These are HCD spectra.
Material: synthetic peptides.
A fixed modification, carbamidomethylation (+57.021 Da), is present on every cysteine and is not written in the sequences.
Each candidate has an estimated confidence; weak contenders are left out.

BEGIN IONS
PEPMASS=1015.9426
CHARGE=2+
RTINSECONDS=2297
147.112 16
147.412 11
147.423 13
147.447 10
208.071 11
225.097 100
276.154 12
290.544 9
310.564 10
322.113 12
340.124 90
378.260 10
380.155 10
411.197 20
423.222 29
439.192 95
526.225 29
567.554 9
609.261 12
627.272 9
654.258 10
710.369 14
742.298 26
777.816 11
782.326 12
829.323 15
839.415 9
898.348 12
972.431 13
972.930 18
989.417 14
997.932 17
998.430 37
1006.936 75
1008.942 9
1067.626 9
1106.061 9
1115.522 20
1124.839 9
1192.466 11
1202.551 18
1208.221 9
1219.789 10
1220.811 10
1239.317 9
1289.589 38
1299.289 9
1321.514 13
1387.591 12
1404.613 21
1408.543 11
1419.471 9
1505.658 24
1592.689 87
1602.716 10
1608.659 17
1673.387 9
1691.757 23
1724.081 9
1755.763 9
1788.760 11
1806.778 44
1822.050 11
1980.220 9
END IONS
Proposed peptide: SHDVSTDSSFEESSLFEK - 99%
Monoisotopic mass: 2029.8753 Da
Mass error: -2.3 ppm
Intensity explained: 73%
Cleavages seen: 15 of 17
Observed mass: 2029.871 Da
Stretches of unproven order: F10-E11, S14-L15
Annotated peaks:
- b(2), 225.097
- b(4), 439.192
- b(3), 340.124
- y(14), 1592.689
- parent-H2O²⁺, 1006.936
- y(16), 1806.778
- y(11), 1289.589
- y(3), 423.222
- b(5), 526.225
- b(7), 742.298
- y(13), 1505.658
- y(15), 1691.757
- y(12), 1404.613
- a(4), 411.197
- y(9), 1115.522
- y(17)²⁺+i, 972.930
- y(10), 1202.551
- b(15), 1608.659
- y(1), 147.112
- b(8), 829.323
- y(6), 710.369
- y(17)²⁺, 972.431
- b(12), 1321.514
- y(2), 276.154
- b(3)-H2O, 322.113
- y(12)-NH3, 1387.591
- b(6)-H2O, 609.261
- b(9)-H2O, 898.348
- b(13), 1408.543
- b(11), 1192.466
- y(16)-H2O, 1788.760
- b(6), 627.272
- y(7), 839.415